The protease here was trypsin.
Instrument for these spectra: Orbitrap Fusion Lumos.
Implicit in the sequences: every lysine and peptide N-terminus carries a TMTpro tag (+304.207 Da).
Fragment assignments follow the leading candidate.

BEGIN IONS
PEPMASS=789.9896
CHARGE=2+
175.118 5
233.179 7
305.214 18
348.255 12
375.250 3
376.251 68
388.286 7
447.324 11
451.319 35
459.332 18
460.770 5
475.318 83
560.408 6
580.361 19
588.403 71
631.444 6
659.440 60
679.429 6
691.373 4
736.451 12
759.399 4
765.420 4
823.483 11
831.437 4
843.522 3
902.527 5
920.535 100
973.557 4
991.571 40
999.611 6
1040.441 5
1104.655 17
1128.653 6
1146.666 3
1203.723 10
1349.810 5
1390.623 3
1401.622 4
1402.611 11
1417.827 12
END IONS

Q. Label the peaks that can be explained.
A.
* 451.319 = y1
* 580.361 = y2
* 679.429 = y3
* 736.451 = y4
* 823.483 = y5
* 920.535 = y6
* 460.770 = y6 2+
* 991.571 = y7
* 1104.655 = y8
* 1203.723 = y9
* 376.251 = b1
* 475.318 = b2
* 588.403 = b3
* 659.440 = b4
* 843.522 = b6
* 999.611 = b8
* 1128.653 = b9
* 902.527 = y6-H2O
* 973.557 = y7-H2O
* 348.255 = a1
* 447.324 = a2
* 560.408 = a3
* 631.444 = a4
* 305.214 = intact tag

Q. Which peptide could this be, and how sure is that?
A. AVIAPSGVEK (confident)

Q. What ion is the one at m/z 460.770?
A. The ion observed at m/z 460.770 is y6 2+. It represents the last 6 residues (PSGVEK), charge 2+.